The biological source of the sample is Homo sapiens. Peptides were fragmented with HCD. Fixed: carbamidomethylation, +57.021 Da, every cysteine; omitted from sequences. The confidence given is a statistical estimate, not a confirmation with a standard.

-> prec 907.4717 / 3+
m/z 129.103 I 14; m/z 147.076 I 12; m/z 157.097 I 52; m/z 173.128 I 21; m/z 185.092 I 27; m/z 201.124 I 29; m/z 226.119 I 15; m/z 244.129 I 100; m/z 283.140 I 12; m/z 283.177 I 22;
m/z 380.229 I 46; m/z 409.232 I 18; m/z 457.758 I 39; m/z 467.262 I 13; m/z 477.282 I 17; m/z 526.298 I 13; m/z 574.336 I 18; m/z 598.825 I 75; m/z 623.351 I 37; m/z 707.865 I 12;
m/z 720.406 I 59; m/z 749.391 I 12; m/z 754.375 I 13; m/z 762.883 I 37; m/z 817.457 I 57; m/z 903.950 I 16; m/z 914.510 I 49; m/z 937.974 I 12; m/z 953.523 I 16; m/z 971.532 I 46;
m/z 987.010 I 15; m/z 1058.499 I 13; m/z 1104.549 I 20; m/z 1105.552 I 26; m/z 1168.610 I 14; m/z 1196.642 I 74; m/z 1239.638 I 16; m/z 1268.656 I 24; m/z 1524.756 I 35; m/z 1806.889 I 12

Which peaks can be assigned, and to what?
147.076: y1 +Q
244.129: y2 +P
526.298: y5 +PGK
623.351: y6 +P
720.406: y7 +P
817.457: y8 +P
409.232: y8²⁺
914.510: y9 +P
457.758: y9²⁺
971.532: y10 +G
1196.642: y12 +PQ
598.825: y12²⁺
937.974: y19²⁺
1268.656: y26²⁺
185.092: b2 +SP
467.262: b5 +PGK
749.391: b8 +PQG
1168.610: b12
1524.756: b16
762.883: b16²⁺
1806.889: b19 +PQG
903.950: b19²⁺
226.119: y2-H2O
754.375: b16-NH3²⁺
157.097: a2
283.140: PQG internal
283.177: PGK internal
380.229: PPGK internal
477.282: PPGKP internal
574.336: PPPPGK internal

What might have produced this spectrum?
SPPGKPQGPPPQGGNQPQGPPPPPGKPQ
Conf.: confident

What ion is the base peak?
The annotation at m/z 244.129 is y2, which stands for the last 2 residues (PQ), charge 1+.

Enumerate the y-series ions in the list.
y1, y2, y5, y6, y7, y8, y9, y10, y12, y19 and y26.

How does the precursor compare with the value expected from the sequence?
We calculate m/z 907.4683, so the error is +3.8 ppm.

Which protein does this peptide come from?
Basic salivary proline-rich protein 2 (PRB2, P02812), residues 52 to 79; it is shared, with other genes numbering 1.